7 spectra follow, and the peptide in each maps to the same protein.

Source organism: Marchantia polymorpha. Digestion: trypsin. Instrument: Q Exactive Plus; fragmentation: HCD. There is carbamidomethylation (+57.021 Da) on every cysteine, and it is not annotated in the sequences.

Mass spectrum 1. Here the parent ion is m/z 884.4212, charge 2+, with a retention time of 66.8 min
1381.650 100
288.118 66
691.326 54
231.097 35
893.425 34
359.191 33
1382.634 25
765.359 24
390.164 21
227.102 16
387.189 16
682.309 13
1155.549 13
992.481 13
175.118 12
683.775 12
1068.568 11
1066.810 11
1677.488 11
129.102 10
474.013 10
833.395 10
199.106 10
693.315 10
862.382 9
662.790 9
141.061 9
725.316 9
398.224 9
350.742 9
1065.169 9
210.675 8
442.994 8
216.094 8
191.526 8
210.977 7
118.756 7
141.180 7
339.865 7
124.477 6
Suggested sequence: TEGVPEYVQGSANFNR
Estimated confidence: high
Annotation: 175.12 (y(1)), 199.11 (PE-CO internal), 227.10 (PE internal), 231.10 (b(2)), 288.12 (b(3)), 359.19 (a(4)), 387.19 (b(4)), 390.16 (PEY internal), 691.33 (y(12)++), 765.36 (y(7)), 893.43 (y(8)), 992.48 (y(9)), 1155.55 (y(10)), 1381.65 (y(12))

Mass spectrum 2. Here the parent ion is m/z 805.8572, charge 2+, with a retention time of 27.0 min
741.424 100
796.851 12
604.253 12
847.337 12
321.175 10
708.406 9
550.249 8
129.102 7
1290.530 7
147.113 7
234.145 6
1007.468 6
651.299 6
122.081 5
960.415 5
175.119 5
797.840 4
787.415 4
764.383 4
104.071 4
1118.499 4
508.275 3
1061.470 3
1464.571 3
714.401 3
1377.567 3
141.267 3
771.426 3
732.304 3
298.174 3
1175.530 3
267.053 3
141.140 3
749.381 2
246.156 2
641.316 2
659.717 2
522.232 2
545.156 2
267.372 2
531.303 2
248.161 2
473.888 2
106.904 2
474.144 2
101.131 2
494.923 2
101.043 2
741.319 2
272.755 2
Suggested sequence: RNSMDGADITGGDSSK
Estimated confidence: high
Annotation: 129.10 (y(1)-H2O), 147.11 (y(1)), 234.15 (y(2)), 321.18 (y(3)), 522.23 (b(10)-H2O++), 550.25 (y(6)), 604.25 (b(5)), 651.30 (y(7)), 732.30 (b(7)), 764.38 (y(8)), 796.85 (parent-H2O++), 847.34 (b(8)), 960.42 (b(9)), 1007.47 (y(11)), 1061.47 (b(10)), 1118.50 (b(11)), 1175.53 (b(12)), 1290.53 (b(13)), 1377.57 (b(14))

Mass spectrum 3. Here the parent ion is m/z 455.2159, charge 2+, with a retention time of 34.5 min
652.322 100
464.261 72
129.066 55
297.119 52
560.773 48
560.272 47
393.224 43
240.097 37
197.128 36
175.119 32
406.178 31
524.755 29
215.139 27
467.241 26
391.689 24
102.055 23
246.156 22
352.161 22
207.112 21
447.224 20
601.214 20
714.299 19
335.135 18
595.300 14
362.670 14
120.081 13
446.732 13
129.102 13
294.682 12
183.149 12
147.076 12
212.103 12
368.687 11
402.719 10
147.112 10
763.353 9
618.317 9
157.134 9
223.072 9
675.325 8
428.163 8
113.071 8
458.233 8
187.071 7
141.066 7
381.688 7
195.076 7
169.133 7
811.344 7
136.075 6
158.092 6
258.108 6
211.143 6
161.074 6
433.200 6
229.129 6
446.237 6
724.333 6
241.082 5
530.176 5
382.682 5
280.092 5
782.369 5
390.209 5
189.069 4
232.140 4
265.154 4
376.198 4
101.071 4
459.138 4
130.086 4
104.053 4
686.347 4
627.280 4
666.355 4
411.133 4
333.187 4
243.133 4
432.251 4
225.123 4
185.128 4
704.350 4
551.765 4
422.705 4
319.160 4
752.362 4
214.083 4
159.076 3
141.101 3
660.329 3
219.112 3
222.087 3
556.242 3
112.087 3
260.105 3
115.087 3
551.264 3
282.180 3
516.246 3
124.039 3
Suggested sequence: EQGMAFAR
Estimated confidence: high
Annotation: 101.07 (immonium Q), 102.06 (a(1)), 104.05 (immonium M), 112.09 (immonium R-NH3), 120.08 (immonium F), 158.09 (y(1)-NH3), 175.12 (y(1)), 229.13 (y(2)-NH3), 240.10 (b(2)-H2O), 241.08 (b(2)-NH3), 246.16 (y(2)), 258.11 (b(2)), 260.11 (GMA internal), 297.12 (b(3)-H2O), 376.20 (y(3)-NH3), 393.22 (y(3)), 428.16 (b(4)-H2O), 464.26 (y(4)), 595.30 (y(5)), 652.32 (y(6)), 763.35 (y(7)-NH3)

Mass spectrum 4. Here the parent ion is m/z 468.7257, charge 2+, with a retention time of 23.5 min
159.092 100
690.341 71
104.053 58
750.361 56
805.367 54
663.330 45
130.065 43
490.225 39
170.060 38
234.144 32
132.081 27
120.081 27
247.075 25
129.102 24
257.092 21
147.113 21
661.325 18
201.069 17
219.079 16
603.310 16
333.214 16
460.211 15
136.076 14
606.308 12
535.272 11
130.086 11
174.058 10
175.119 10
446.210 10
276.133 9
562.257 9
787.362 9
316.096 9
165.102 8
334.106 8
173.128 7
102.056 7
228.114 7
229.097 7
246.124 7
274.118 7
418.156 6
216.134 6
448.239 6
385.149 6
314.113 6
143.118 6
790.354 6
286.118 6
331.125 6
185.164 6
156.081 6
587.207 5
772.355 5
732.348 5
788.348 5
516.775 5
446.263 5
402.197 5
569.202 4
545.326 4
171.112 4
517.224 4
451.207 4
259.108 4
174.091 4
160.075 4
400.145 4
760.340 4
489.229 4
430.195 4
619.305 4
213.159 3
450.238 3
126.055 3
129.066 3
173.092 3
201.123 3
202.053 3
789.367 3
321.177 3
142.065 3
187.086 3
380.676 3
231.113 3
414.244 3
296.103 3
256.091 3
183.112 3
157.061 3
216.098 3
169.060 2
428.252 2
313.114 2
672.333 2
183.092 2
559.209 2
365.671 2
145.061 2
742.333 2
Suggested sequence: WSGASDVSK
Estimated confidence: high
Annotation: 129.10 (y(1)-H2O), 130.09 (y(1)-NH3), 147.11 (y(1)), 159.09 (immonium W), 216.10 (SGA internal), 216.13 (y(2)-H2O), 234.14 (y(2)), 246.12 (a(2)), 274.12 (b(2)), 331.13 (GASD internal), 333.21 (y(3)), 448.24 (y(4)), 460.21 (parent-NH3++), 535.27 (y(5)), 606.31 (y(6)), 663.33 (y(7)), 732.35 (y(8)-H2O), 750.36 (y(8))

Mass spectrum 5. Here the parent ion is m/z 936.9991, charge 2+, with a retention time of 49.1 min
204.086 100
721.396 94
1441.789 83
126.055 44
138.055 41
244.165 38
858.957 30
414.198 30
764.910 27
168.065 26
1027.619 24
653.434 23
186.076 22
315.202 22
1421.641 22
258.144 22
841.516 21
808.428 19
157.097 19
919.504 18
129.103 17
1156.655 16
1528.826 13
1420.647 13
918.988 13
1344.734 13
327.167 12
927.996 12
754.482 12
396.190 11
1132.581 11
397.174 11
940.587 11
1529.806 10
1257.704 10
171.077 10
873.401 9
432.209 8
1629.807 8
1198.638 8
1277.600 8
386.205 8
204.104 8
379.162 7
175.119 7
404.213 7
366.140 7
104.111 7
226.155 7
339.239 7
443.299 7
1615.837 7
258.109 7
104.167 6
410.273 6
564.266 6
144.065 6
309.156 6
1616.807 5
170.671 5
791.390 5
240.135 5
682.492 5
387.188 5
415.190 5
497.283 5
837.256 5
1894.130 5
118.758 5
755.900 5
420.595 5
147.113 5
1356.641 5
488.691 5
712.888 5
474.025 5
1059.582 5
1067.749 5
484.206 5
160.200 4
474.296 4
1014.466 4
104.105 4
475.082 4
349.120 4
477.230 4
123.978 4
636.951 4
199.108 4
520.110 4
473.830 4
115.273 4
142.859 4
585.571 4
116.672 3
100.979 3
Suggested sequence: GVTSSPSTESVSTPLKAPK
Estimated confidence: high
Annotation: 129.10 (a(2)), 147.11 (y(1)), 157.10 (b(2)), 199.11 (TP internal), 226.16 (y(2)-H2O), 240.14 (b(3)-H2O), 244.17 (y(2)), 258.14 (b(3)), 315.20 (y(3)), 327.17 (b(4)-H2O), 339.24 (PLK internal), 404.21 (a(5)), 410.27 (PLKA internal), 414.20 (b(5)-H2O), 432.21 (b(5)), 443.30 (y(4)), 653.43 (y(6)), 712.89 (y(14)-NH3++), 721.40 (y(14)++), 754.48 (y(7)), 755.90 (y(15)-H2O++), 764.91 (y(15)++), 808.43 (y(16)++), 841.52 (y(8)), 858.96 (y(17)++), 928.00 (parent-H2O++), 940.59 (y(9)), 1014.47 (b(11)-H2O), 1027.62 (y(10)), 1156.66 (y(11)), 1257.70 (y(12)), 1344.73 (y(13)), 1441.79 (y(14)), 1528.83 (y(15)), 1615.84 (y(16)), 1629.81 (b(17))

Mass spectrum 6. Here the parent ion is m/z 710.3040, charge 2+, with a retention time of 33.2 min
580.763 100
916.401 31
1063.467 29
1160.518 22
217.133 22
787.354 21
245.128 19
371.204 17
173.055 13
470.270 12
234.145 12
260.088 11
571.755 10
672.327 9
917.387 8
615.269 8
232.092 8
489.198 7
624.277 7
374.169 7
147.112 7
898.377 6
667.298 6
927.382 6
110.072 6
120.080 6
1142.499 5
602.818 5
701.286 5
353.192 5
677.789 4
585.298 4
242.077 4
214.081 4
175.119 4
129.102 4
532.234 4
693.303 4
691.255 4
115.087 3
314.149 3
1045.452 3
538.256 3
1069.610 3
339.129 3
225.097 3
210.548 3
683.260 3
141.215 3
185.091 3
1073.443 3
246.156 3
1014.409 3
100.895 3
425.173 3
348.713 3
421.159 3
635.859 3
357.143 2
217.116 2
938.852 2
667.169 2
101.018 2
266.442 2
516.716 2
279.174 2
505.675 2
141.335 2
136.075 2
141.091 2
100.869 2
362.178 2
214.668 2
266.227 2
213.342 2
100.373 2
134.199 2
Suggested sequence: DGSPFEDSDVHSK
Estimated confidence: high
Annotation: 110.07 (immonium H), 120.08 (immonium F), 129.10 (y(1)-H2O), 147.11 (y(1)), 173.06 (b(2)), 185.09 (SP internal), 217.12 (y(2)-NH3), 217.13 (PF-CO internal), 225.10 (HS internal), 232.09 (a(3)), 234.15 (y(2)), 242.08 (b(3)-H2O), 245.13 (PF internal), 260.09 (b(3)), 339.13 (b(4)-H2O), 353.19 (y(3)-H2O), 357.14 (b(4)), 371.20 (y(3)), 374.17 (PFE internal), 470.27 (y(4)), 489.20 (PFED internal), 532.23 (y(9)++), 571.76 (y(10)-H2O++), 580.76 (y(10)++), 585.30 (y(5)), 615.27 (y(11)-H2O++), 624.28 (y(11)++), 672.33 (y(6)), 691.26 (PFEDSD internal), 787.35 (y(7)), 898.38 (y(8)-H2O), 916.40 (y(8)), 1045.45 (y(9)-H2O), 1063.47 (y(9)), 1142.50 (y(10)-H2O), 1160.52 (y(10))

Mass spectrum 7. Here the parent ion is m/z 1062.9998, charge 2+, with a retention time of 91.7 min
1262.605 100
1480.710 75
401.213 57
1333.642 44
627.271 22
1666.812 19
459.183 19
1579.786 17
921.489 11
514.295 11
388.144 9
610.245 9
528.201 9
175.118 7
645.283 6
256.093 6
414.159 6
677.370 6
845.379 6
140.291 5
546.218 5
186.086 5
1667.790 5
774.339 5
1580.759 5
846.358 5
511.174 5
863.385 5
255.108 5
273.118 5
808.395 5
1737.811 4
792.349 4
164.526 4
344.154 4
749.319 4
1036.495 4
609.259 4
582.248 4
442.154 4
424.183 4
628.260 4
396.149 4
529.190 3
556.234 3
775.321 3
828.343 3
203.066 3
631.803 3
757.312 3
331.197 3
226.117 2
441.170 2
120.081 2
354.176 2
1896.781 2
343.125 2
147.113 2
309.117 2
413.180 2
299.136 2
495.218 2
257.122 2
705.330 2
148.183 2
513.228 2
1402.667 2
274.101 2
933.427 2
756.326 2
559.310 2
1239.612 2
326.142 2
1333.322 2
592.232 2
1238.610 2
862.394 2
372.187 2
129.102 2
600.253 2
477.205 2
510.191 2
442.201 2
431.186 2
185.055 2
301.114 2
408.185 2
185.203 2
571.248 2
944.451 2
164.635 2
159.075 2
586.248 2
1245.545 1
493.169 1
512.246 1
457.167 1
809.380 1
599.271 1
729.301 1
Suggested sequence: DSANASVFAPEDLMYIPER
Estimated confidence: high
Annotation: 120.08 (immonium F), 159.08 (SA internal), 175.12 (y(1)), 185.06 (b(2)-H2O), 186.09 (AN internal), 203.07 (b(2)), 255.11 (SAN-H2O internal), 256.09 (b(3)-H2O), 257.12 (ANA internal), 273.12 (SAN internal), 274.10 (b(3)), 344.15 (SANA internal), 372.19 (NASV internal), 388.14 (b(4)), 401.21 (y(3)), 431.19 (a(5)), 441.17 (b(5)-H2O), 442.15 (b(5)-NH3), 459.18 (b(5)), 514.30 (y(4)), 528.20 (b(6)-H2O), 529.19 (b(6)-NH3), 546.22 (b(6)), 586.25 (PEDLM internal), 627.27 (b(7)-H2O), 628.26 (b(7)-NH3), 631.80 (y(10)++), 645.28 (b(7)), 677.37 (y(5)), 749.32 (PEDLMY internal), 774.34 (b(8)-H2O), 775.32 (b(8)-NH3), 792.35 (b(8)), 808.40 (y(6)), 845.38 (b(9)-H2O), 846.36 (b(9)-NH3), 863.39 (b(9)), 921.49 (y(7)), 1036.50 (y(8)), 1262.61 (y(10)), 1333.64 (y(11)), 1480.71 (y(12)), 1579.79 (y(13)), 1666.81 (y(14))

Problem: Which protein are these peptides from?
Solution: COP1-interacting protein 7 (AXG93_3544s1010, A0A176VPS5).